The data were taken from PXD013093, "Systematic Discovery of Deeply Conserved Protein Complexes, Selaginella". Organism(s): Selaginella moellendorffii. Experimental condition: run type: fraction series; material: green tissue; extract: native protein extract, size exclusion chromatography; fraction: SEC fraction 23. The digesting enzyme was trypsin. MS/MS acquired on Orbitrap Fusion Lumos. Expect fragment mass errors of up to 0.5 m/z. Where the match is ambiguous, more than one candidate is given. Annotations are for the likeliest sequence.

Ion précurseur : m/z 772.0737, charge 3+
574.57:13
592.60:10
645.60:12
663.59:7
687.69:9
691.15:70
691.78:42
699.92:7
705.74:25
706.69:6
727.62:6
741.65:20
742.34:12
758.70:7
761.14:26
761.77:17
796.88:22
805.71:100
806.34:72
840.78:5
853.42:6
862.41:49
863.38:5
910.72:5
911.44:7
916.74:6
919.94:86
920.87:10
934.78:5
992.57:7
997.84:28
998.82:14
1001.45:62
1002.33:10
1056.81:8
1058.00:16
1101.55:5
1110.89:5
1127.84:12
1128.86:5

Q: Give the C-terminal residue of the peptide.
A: Arginine, R.

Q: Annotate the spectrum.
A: 574.57 b5-H2O; 592.60 b5; 687.69 b6-H2O; 691.15 y13++; 705.74 b6 or y20+++; 727.62 y6; 741.65 y14++; 758.70 b7-H2O; 761.14 y15-H2O++; 796.88 y16-H2O++; 805.71 y16++; 840.78 y7; 862.41 y17++; 910.72 y18-H2O++; 916.74 b9-H2O; 919.94 y18++; 934.78 b9; 1001.45 y19++; 1056.81 y9; 1058.00 y20++; 1101.55 y21++; 1127.84 y10; 1128.86 y10 isotope

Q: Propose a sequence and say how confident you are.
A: LSLYDIAGTPGVATDLSHINTR (secure)

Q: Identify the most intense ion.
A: m/z 805.71 = y16++; the last 16 residues (AGTPGVATDLSHINTR), charge 2+.

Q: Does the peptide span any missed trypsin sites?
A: Missed sites: 0.

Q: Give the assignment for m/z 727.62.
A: m/z 727.62 is y6: the last 6 residues (SHINTR), charge 1+.